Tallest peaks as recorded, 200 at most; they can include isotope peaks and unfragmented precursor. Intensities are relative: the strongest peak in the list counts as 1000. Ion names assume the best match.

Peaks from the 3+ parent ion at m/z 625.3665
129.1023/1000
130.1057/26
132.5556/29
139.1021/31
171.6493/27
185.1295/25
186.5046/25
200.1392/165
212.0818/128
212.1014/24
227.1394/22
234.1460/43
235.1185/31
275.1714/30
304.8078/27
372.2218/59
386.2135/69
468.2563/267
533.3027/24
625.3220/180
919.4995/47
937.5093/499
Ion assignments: 275.1714 is y3 +AGK; 129.1023 is b2²⁺ +KK; 185.1295 is int IA
Rank 1: KKNGVLQIALVGYTNAGK - 60%
Precursor neutral mass: 1873.078 Da

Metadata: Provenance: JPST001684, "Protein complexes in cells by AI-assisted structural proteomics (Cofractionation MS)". Species of origin: Bacillus subtilis subsp. subtilis str. 168. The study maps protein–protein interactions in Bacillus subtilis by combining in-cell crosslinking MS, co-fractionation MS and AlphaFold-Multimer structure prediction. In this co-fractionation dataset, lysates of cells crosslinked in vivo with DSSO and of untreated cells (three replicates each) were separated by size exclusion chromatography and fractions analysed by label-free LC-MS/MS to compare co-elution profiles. Experimental condition: strain: 168. enzyme=trypsin. Note that the instrument was Q Exactive.